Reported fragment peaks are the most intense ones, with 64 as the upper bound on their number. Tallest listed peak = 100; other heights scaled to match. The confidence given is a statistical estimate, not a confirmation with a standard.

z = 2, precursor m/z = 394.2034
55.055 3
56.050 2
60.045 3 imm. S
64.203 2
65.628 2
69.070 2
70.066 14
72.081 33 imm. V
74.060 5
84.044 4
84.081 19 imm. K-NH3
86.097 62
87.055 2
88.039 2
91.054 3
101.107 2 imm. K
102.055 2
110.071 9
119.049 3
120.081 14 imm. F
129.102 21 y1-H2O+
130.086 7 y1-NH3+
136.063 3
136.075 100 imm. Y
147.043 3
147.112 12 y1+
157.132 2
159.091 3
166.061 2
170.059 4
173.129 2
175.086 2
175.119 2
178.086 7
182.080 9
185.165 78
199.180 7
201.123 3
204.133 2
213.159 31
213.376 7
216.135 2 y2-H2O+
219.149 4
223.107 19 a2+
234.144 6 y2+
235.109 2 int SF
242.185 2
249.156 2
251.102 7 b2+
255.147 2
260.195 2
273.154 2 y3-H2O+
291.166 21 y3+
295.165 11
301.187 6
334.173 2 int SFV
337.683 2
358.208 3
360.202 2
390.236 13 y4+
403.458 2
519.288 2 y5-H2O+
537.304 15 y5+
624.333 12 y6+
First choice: YSFVGSK
Conf.: firm
Modified residues: none
Theoretical neutral mass: 786.3912 Da
Error: +1.3 ppm
Backbone bonds with an ion: 6 of 6
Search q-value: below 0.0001
Neutral mass: 786.392 Da
Residues the ladder does not order: none

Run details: Taxonomy: Maribacter sp. MAR_2009_72. Sample conditions: strain: MAR_2009_72 (DSM 29384); material: cells; medium: HaHa_100V with 0.3 g/L casamino acids; treatment: galactose; dose: 2 g/L; time: harvest at OD600 0.25. The enzyme used for digestion was trypsin. Run on Q Exactive HF, fragmented with HCD.